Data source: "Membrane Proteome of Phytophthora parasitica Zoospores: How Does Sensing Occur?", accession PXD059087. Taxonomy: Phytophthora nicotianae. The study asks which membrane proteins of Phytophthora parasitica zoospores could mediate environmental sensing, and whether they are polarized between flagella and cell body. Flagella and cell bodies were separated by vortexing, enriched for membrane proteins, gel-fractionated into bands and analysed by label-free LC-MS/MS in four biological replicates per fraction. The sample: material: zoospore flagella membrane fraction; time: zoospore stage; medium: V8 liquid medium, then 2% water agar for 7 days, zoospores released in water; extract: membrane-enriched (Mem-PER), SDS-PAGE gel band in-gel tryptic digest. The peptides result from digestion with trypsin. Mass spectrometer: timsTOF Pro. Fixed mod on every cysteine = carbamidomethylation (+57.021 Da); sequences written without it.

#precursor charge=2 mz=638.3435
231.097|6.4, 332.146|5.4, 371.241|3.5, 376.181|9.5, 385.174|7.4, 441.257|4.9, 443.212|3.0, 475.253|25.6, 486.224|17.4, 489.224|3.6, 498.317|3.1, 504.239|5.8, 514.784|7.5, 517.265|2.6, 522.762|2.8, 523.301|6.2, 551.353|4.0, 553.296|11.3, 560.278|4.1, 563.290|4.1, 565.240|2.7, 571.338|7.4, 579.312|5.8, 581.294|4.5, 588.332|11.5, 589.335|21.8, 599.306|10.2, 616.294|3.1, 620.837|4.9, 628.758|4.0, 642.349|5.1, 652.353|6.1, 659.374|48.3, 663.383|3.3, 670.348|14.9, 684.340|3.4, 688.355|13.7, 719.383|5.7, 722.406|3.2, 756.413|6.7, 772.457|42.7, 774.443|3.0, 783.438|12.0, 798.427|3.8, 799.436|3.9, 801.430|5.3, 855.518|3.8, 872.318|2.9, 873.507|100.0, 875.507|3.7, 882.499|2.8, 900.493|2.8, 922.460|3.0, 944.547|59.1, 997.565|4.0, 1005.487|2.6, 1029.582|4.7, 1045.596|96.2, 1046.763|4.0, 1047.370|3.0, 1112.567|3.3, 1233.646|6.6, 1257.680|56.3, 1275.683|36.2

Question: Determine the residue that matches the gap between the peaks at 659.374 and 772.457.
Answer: The interval measures 113.083 and matches leucine or isoleucine (L/I), residue mass 113.084.

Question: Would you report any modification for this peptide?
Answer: Nope.

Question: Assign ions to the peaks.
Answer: y8 873.51 | y10 1045.60 | y9 944.55 | y6 659.37 | y7 772.46 | parent 1275.68 | y4 475.25 | b5-18 486.22 | b7-18 670.35 | b7 688.36 | b8-18 783.44 | y5 588.33 | b6-18 599.31 | y3 376.18 | y10-17(2+) 514.78 | b4-18 385.17 | b2 231.10 | y10(2+) 523.30 | b5 504.24 | y11-17(2+) 579.31 | b3 332.15 | b8 801.43 | y6-17 642.35 | b11-17 1112.57 | b9 900.49 | b9-18 882.50

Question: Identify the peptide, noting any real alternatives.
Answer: TETATLALVDNK, high, 99%